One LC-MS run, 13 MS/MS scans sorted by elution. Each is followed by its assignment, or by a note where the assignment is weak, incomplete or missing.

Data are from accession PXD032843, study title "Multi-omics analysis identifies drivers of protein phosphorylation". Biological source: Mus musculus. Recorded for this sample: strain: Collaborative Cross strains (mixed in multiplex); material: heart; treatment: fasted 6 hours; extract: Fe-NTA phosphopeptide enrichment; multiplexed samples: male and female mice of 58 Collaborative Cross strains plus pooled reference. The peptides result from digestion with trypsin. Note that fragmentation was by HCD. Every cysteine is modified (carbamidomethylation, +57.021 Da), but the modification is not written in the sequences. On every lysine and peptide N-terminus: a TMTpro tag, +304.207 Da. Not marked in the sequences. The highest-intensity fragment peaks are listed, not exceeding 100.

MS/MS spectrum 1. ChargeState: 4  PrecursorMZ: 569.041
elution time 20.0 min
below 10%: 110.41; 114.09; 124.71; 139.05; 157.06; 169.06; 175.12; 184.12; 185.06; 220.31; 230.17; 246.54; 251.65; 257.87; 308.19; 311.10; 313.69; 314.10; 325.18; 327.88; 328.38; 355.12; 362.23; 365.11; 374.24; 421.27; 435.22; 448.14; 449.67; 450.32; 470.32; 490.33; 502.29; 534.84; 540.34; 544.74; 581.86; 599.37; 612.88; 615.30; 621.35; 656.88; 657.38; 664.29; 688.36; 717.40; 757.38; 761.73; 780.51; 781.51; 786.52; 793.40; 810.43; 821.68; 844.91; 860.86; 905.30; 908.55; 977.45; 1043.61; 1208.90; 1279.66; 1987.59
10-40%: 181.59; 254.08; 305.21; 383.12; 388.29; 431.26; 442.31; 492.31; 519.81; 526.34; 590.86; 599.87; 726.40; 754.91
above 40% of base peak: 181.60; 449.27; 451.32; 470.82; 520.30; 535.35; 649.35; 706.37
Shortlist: none found
Precursor neutral mass: 2272.135 Da

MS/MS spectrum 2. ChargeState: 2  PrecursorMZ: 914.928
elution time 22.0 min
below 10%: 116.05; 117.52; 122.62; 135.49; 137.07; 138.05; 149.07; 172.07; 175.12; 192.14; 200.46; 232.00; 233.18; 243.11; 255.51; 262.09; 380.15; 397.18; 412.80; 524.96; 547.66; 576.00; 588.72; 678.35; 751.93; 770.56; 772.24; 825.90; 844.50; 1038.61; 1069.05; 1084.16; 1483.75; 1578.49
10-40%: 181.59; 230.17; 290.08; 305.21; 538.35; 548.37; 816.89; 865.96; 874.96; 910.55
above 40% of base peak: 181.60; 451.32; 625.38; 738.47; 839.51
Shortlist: not identified
Precursor neutral mass: 1827.841 Da

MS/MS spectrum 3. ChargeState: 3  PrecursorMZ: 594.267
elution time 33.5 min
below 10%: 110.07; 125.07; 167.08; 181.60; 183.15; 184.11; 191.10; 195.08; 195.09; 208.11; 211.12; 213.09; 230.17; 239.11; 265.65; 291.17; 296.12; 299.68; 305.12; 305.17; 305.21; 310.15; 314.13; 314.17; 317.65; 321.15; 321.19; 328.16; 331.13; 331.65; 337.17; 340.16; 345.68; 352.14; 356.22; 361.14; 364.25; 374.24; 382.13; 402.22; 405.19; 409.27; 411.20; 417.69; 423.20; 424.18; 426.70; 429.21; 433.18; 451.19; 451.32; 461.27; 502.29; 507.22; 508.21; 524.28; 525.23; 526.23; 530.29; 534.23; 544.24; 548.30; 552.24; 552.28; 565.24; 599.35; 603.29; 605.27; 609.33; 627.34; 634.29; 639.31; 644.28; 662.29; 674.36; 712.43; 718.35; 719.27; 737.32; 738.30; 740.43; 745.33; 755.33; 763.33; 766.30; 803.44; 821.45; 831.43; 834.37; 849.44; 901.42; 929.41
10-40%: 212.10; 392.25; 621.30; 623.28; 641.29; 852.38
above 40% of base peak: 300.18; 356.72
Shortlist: none found
Precursor neutral mass: 1779.779 Da

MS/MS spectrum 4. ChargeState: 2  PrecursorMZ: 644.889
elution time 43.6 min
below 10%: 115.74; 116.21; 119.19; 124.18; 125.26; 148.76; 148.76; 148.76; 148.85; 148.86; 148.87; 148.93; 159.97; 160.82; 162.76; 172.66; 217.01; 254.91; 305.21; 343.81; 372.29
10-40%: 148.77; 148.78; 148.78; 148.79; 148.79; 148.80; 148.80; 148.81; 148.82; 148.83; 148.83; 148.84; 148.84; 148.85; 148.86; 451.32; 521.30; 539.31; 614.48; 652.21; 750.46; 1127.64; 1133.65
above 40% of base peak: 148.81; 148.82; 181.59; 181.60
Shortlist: not identified
Precursor neutral mass: 1287.763 Da

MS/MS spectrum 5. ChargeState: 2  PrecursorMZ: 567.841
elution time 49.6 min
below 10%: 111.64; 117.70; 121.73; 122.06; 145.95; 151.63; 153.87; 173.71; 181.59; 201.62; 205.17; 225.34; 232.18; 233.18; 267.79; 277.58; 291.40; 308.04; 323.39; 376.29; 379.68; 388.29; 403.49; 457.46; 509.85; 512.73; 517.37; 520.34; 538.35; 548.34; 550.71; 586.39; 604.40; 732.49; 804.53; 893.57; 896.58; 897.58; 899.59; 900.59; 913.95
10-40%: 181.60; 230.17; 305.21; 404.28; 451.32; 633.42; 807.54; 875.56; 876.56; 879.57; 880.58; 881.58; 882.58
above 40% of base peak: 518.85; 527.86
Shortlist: unassigned
Precursor neutral mass: 1133.667 Da

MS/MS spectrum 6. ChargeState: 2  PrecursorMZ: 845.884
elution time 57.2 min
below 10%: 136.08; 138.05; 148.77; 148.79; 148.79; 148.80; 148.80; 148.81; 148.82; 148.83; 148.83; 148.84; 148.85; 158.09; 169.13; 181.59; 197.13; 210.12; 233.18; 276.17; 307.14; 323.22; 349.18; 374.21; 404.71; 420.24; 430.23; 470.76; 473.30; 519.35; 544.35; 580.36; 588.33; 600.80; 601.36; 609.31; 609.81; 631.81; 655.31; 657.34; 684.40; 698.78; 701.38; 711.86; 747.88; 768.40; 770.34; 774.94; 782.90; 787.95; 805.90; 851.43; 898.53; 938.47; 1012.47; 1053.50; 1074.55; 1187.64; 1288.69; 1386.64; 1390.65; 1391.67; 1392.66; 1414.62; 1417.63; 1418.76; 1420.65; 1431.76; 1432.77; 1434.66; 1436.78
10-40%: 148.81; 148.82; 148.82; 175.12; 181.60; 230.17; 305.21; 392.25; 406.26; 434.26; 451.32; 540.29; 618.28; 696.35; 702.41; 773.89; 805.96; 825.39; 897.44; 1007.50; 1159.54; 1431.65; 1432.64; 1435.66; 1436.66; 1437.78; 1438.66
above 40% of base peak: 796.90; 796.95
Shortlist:
  EDFEPS(ph)VEQAR | 55%
  anything else | 45%
Precursor neutral mass: 1689.753 Da
Ion assignments: 158.09 = y1-NH3; 175.12 = y1; 305.21 = cleaved tag; 374.21 = y3; 406.26 = a1; 434.26 = b1; 696.35 = b3; 768.40 = y7-H3PO4; 796.90 = p-H3PO4²⁺; 825.39 = b4; 897.44 = y8-H3PO4; 1159.54 = y10-H3PO4

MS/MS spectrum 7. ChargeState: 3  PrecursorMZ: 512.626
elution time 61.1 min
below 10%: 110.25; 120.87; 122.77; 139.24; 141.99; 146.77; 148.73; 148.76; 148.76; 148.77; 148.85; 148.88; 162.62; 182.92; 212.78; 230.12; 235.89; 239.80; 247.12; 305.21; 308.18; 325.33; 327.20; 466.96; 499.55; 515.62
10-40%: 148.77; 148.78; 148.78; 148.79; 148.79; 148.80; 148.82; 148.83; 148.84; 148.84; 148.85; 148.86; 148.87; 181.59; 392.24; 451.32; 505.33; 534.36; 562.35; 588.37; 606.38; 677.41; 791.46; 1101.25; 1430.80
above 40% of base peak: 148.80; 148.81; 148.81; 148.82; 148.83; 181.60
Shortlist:
  SITANLT(ph)K | 90%
Elemental formula: C52[13C]14H117N12[15N]4O22P; Share of listed intensity explained: 15%; Precursor neutral mass: 1534.856 Da
Ion assignments: 305.21 = cleaved tag; 392.24 = b1; 451.32 = y1; 505.33 = b2; 534.36 = y2-H3PO4; 588.37 = b3-H2O; 606.38 = b3; 677.41 = b4; 791.46 = b5

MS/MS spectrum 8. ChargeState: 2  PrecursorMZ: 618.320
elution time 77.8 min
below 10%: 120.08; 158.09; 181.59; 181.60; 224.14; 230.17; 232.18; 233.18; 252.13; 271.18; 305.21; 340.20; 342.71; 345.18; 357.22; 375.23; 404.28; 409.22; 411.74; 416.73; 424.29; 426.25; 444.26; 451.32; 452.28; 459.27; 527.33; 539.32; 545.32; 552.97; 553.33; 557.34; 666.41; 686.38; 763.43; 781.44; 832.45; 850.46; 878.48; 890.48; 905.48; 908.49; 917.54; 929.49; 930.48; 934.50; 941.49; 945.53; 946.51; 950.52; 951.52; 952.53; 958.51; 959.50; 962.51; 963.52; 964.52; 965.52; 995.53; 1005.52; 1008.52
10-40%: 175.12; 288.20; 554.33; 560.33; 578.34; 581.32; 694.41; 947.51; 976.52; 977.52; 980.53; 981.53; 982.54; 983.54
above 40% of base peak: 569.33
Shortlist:
  FELSS(ph)LR | 55%
  FELS(ph)SLR | 35%
The doubt is over which residue is modified.
Precursor neutral mass: 1234.625 Da
Ion assignments (best match): 120.08 = imm F; 158.09 = y1-NH3; 175.12 = y1; 271.18 = y2-NH3; 288.20 = y2; 305.21 = cleaved tag; 357.22 = y3-H3PO4; 424.29 = a1; 444.26 = y4-H3PO4; 452.28 = b1; 553.33 = a2; 557.34 = y5-H3PO4; 569.33 = p-H3PO4²⁺; 581.32 = b2; 666.41 = a3; 686.38 = y6-H3PO4; 694.41 = b3; 763.43 = b4-H2O; 781.44 = b4; 850.46 = b5-H3PO4

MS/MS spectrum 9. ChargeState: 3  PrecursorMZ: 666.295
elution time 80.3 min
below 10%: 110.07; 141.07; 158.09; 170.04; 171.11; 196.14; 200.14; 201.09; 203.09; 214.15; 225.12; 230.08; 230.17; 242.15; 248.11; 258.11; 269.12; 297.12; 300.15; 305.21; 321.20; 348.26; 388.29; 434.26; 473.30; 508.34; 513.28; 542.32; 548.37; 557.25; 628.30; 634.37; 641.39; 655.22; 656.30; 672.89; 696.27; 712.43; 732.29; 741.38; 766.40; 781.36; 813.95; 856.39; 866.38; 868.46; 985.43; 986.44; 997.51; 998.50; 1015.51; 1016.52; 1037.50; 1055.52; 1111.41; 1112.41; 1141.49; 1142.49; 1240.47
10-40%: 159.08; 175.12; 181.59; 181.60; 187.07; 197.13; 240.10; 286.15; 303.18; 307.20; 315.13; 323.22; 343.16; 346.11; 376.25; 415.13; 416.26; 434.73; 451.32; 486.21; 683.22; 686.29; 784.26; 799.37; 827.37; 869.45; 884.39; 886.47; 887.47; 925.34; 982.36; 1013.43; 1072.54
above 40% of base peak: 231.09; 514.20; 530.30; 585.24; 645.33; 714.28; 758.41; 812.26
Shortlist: no confident match
Precursor neutral mass: 1995.863 Da

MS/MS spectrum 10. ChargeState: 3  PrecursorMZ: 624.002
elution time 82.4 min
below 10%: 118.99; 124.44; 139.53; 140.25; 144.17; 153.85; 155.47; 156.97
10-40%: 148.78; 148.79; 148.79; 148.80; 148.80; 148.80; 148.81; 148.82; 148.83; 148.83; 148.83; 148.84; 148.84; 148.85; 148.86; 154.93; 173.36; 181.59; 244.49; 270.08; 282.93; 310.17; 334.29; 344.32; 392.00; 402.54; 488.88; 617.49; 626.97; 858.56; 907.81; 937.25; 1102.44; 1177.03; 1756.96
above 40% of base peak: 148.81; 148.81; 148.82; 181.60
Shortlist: no reliable match
Precursor neutral mass: 1868.984 Da

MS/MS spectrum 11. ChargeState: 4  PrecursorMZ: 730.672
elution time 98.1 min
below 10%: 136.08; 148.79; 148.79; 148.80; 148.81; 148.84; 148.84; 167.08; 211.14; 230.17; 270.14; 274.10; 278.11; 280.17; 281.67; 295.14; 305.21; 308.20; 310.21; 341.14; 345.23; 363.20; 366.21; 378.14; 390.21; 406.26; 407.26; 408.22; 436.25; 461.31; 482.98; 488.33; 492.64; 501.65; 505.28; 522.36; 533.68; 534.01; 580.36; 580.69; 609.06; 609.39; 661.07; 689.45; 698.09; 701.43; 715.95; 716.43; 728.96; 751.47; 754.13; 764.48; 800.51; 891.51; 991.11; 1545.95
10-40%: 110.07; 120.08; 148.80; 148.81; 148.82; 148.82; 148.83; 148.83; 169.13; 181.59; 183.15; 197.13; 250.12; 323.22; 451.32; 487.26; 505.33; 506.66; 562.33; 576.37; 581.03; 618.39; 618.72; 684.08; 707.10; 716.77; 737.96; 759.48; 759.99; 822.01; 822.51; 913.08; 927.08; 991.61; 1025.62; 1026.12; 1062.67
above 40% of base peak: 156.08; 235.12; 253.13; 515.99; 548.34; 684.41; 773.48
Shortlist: no peptide assigned
Precursor neutral mass: 2918.659 Da

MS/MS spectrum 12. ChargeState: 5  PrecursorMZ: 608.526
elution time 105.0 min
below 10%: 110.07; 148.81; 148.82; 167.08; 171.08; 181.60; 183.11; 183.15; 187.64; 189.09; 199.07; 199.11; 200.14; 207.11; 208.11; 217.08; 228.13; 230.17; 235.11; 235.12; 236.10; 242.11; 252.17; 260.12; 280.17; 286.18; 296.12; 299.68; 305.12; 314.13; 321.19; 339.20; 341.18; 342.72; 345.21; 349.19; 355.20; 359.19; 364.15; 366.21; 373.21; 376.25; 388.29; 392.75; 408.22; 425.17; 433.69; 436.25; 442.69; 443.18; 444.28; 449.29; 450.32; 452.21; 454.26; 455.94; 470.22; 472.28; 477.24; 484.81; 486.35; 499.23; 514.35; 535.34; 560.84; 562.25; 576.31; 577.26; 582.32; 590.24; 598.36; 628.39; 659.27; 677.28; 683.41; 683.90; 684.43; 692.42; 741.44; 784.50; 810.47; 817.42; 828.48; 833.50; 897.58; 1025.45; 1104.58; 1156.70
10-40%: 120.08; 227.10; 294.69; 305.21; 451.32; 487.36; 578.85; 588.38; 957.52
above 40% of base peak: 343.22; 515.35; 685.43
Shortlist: no peptide assigned
Precursor neutral mass: 3037.594 Da

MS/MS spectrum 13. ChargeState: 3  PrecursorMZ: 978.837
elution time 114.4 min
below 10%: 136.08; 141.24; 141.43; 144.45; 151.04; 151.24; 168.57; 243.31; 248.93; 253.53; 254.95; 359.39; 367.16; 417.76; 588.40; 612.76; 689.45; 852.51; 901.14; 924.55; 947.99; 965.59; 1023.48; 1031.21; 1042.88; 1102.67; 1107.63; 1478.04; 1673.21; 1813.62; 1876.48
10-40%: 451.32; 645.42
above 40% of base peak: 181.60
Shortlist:
  GLLTYICEVMELGPQNS(ph)PPK | 90%
Elemental formula: C115[13C]14H211N26[15N]4O40PS2; Share of listed intensity explained: 24%; Precursor neutral mass: 2933.489 Da
Ion assignments: 136.08 = imm Y; 451.32 = y1; 588.40 = b3; 645.42 = y3; 689.45 = b4; 852.51 = b5; 965.59 = b6